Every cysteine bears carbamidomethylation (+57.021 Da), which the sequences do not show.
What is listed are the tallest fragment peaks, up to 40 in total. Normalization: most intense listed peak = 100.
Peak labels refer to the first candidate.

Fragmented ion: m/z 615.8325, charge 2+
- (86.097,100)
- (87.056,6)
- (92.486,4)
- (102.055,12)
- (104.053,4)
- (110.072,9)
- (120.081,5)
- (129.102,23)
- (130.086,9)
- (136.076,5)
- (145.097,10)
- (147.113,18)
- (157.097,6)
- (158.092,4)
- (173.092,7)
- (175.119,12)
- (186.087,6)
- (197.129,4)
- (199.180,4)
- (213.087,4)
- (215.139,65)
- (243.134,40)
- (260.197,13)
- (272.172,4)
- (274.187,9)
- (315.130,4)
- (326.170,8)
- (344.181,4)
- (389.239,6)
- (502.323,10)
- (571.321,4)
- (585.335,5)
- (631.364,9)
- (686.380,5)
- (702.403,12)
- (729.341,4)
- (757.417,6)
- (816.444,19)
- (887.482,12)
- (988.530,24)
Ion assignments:
m/z 86.097: imm(L/I)
m/z 87.056: imm(N)
m/z 102.055: imm(E)
m/z 129.102: y1-H2O
m/z 130.086: y1-NH3
m/z 145.097: internal-TA-CO
m/z 147.113: y1
m/z 158.092: internal-AN-CO
m/z 173.092: internal-TA
m/z 186.087: internal-AN
m/z 215.139: a2
m/z 243.134: b2
m/z 260.197: y2
m/z 315.130: internal-NAE
m/z 326.170: b3-H2O
m/z 344.181: b3
m/z 389.239: y3
m/z 502.323: y4
m/z 631.364: y5
m/z 702.403: y6
m/z 729.341: b7
m/z 816.444: y7
m/z 887.482: y8
m/z 988.530: y9
ID: LETANAELELK
Est. probability: 0.99
Chemical formula: C53H91N13O20 | Calculated mass: 1229.6503 Da | Mass error: +0.1 ppm | Matched intensity: 82% | Protein match: IF rod domain-containing protein (LOC127374554, A0A8C4DVU4) | Residues: 116-126 | Precursor neutral mass: 1229.650 Da

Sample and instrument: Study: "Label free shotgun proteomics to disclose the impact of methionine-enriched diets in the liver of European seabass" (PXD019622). Sampled organism(s): Dicentrarchus labrax. The proteins had been digested by trypsin. Spectra from Q Exactive.